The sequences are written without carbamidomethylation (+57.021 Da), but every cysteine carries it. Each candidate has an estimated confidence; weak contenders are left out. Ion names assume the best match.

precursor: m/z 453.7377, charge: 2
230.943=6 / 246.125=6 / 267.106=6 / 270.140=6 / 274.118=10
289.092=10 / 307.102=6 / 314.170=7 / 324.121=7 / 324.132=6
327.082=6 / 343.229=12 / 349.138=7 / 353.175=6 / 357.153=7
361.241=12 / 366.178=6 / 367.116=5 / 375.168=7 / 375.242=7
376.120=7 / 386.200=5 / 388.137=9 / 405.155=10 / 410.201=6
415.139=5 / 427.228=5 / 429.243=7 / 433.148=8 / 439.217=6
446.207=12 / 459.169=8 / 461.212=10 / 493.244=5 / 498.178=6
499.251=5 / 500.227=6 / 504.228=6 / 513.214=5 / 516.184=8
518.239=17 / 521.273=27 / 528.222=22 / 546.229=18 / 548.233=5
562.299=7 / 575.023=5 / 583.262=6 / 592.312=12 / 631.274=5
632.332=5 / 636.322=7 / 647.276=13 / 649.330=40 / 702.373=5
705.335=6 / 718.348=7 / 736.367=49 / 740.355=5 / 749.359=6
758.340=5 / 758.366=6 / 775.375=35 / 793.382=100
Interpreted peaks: internal-CL-CO = 246.125, internal-CL = 274.118, y(3)-H2O = 343.229, y(3) = 361.241, internal-CLT = 375.168, b(5) = 386.200, internal-ACLT = 446.207, a(6) = 518.239, y(4) = 521.273, b(6)-H2O = 528.222, b(6) = 546.229, y(5) = 592.312, y(6) = 649.330, y(7)-H2O = 718.348, y(7) = 736.367, y(8)-H2O = 775.375, y(8) = 793.382
What it could be:
1) LGSGACLTK	99%
Modifications: only the fixed ones
Theoretical neutral mass: 905.4641 Da
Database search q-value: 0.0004
Observed mass: 905.461 Da
Order not shown by the fragments: L7-K9

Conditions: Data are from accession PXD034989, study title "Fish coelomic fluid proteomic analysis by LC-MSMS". Proteolytic enzyme: trypsin. Run on timsTOF Pro.